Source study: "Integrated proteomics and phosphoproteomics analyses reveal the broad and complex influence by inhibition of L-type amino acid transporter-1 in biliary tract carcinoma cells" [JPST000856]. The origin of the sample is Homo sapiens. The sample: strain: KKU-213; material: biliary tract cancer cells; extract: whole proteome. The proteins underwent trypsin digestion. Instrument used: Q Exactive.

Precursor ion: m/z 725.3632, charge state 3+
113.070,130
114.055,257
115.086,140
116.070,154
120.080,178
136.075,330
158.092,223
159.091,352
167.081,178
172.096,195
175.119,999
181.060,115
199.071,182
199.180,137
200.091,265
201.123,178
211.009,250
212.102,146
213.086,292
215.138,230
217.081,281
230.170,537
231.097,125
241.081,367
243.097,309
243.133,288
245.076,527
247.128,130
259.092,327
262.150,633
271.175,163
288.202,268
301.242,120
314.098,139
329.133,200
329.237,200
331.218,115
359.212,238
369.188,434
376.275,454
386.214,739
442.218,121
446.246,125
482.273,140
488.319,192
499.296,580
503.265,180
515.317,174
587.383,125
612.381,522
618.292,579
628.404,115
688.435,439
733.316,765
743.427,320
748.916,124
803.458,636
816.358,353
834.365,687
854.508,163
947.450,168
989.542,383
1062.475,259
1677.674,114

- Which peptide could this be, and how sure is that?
  [+229.1629]-ESGN[+0.9840]DTIDEEELILPNR
Est. probability: 99%

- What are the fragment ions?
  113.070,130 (unassigned)
114.055,257 (unassigned)
115.086,140 (unassigned)
116.070,154 (unassigned)
120.080,178 (unassigned)
136.075,330 (unassigned)
158.092,223 (y1-NH3)
159.091,352 (unassigned)
167.081,178 (unassigned)
172.096,195 (unassigned)
175.119,999 (y1)
181.060,115 (unassigned)
199.071,182 (unassigned)
199.180,137 (unassigned)
200.091,265 (unassigned)
201.123,178 (unassigned)
211.009,250 (unassigned)
212.102,146 (unassigned)
213.086,292 (unassigned)
215.138,230 (unassigned)
217.081,281 (unassigned)
230.170,537 (tag ion)
231.097,125 (unassigned)
241.081,367 (unassigned)
243.097,309 (unassigned)
243.133,288 (unassigned)
245.076,527 (unassigned)
247.128,130 (unassigned)
259.092,327 (unassigned)
262.150,633 (unassigned)
271.175,163 (unassigned)
288.202,268 (unassigned)
301.242,120 (unassigned)
314.098,139 (unassigned)
329.133,200 (unassigned)
329.237,200 (unassigned)
331.218,115 (a1)
359.212,238 (b1)
369.188,434 (y3-NH3)
376.275,454 (unassigned)
386.214,739 (y3)
442.218,121 (unassigned)
446.246,125 (b2)
482.273,140 (y4-NH3)
488.319,192 (unassigned)
499.296,580 (y4)
503.265,180 (b3)
515.317,174 (unassigned)
587.383,125 (unassigned)
612.381,522 (y5)
618.292,579 (b4)
628.404,115 (unassigned)
688.435,439 (unassigned)
733.316,765 (b5)
743.427,320 (unassigned)
748.916,124 (unassigned)
803.458,636 (unassigned)
816.358,353 (b6-H2O)
834.365,687 (b6)
854.508,163 (y7)
947.450,168 (b7)
989.542,383 (unassigned)
1062.475,259 (b8)
1677.674,114 (unassigned)

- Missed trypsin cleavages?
  None present.

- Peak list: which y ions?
  y1, y3, y4, y5 and y7.

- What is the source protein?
  PHD finger protein 3 (PHF3, Q92576), residues 96 to 112.

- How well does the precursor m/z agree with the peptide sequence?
  Error +4.1 ppm vs. calculated m/z 725.3603.